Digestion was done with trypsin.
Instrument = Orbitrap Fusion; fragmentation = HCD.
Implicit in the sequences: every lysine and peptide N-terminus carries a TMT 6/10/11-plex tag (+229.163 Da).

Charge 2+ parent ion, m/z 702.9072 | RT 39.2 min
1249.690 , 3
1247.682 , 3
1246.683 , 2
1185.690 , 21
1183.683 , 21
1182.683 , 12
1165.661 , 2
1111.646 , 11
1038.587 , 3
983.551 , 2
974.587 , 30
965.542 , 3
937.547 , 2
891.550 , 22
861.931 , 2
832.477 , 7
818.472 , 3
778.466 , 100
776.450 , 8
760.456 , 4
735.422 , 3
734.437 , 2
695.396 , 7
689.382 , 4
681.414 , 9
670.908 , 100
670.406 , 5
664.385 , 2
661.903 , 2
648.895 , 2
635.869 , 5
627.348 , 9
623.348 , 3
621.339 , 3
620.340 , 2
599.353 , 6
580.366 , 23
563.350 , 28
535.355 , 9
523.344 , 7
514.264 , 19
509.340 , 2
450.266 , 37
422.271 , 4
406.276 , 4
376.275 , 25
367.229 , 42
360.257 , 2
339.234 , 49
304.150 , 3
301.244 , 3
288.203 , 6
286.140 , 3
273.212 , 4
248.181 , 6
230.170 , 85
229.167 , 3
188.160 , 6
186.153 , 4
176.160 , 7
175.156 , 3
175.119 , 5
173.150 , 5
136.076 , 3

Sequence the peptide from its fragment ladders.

Neutral precursor mass: 1403.800 Da, from m/z 702.9072 at charge 2+.

y ions: C-terminus first, starting mass water plus a proton (19.018):
y1 376.275: +357.257 = K(+229.16)
y2 523.344: +147.069 = F
y3 580.366: +57.022 = G
y4 681.414: +101.048 = T
y5 778.466: +97.052 = P
y6 891.550: +113.084 = L/I
y7 1038.587: +147.037 = M(+15.99)
MH+ exceeds the last y ion by 366.22, corresponding to H with the terminal +229.16

b-ion series, N-terminus onward, starting at 1.007 (a proton):
b1 367.229: +366.222 = H with the terminal +229.16
b2 514.264: +147.035 = M(+15.99)
b3 627.348: +113.084 = L/I

We match the spectrum to HM[+15.9949]LPTGFK, calculated mass 1403.800 Da. The steps do not tell L from I, so the letters chosen there are not shown by the ladders.

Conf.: 99%
Fragment matches: 230.170 is intact tag; 339.234 is a1; 367.229 is b1; 376.275 is y1; 450.266 is b2-CH4SO; 514.264 is b2; 523.344 is y2; 563.350 is b3-CH4SO; 580.366 is y3; 599.353 is a3; 627.348 is b3; 664.385 is y4-NH3; 670.908 is precursor-CH4SO 2+; 681.414 is y4; 760.456 is y5-H2O; 778.466 is y5; 818.472 is b6-CH4SO; 891.550 is y6; 965.542 is b7-CH4SO; 974.587 is y7-CH4SO; 1038.587 is y7